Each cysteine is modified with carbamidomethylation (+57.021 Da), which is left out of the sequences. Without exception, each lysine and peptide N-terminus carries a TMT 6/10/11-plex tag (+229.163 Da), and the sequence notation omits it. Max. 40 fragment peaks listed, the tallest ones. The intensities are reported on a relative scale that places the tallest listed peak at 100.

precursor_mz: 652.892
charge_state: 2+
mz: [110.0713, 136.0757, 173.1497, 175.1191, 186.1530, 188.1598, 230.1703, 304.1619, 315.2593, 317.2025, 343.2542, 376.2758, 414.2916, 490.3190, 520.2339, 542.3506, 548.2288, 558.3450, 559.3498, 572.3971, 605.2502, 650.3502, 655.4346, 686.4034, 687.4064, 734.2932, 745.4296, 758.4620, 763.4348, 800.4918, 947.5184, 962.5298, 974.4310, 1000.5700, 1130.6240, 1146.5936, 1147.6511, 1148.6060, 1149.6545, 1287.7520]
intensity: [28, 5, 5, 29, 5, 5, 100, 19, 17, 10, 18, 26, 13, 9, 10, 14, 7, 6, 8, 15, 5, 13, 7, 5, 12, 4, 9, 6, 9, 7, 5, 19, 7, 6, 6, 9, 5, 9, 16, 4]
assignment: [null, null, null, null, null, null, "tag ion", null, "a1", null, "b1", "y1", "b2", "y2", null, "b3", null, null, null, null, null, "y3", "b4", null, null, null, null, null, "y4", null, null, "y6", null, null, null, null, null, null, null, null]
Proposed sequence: IAQLCNK (0.99)
PTMs: only the fixed ones | Elemental formula: C51[13C]8H103N13[15N]2O15S | Backbone bonds with an ion: 6 of 6 | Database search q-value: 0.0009 | Source protein: Trifunctional purine biosynthetic protein adenosine-3 (GART, P22102) | Position in protein: 502-508 | Species: Homo sapiens | Neutral mass: 1303.769 Da

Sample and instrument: Species: Homo sapiens. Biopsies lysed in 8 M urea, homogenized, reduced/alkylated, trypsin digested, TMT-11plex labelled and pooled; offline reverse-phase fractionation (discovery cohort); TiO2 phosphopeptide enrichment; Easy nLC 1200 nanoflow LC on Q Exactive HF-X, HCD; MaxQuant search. Conditions of this sample: material: esophageal biopsy; multiplexed: Barrett's esophagus, paired adjacent normal and non-Barrett's control biopsies. Cleavage enzyme: trypsin. Measured on Q Exactive HF-X. Charge deconvolution was applied to those fragments whose charge was readable.